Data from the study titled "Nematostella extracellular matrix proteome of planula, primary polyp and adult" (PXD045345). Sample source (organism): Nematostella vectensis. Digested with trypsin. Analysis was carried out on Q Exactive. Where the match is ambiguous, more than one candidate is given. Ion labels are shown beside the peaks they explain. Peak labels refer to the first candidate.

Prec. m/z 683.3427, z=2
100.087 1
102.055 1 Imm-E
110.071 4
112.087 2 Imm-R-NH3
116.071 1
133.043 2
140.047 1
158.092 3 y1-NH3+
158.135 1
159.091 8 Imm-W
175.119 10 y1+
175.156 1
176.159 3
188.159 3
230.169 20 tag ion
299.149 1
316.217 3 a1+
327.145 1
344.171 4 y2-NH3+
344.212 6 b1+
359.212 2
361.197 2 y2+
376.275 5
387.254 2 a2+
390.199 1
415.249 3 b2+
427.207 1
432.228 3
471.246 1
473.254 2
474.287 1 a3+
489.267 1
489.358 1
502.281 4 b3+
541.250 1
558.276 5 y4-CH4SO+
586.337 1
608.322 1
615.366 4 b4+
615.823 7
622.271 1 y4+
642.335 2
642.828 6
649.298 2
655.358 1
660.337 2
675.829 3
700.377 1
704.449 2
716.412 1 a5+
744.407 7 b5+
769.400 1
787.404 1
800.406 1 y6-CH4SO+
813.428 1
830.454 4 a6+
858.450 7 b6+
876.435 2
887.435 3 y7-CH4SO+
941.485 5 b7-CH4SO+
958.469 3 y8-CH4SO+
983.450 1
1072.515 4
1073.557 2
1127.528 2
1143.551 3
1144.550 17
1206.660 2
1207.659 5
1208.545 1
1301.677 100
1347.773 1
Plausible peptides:
#1 (tmt)-NASLENM(ox)WR (confident)
Modified residues: a TMT 6/10/11-plex tag on the N-terminus and oxidation on M7; Chemical formula: C55[13C]4H93N16[15N]O18S; Monoisotopic mass: 1364.6710 Da; Precursor mass error: -0.1 ppm; Share of listed intensity explained: 35%; Protein's organism: Nematostella vectensis; Stretches of unproven order: none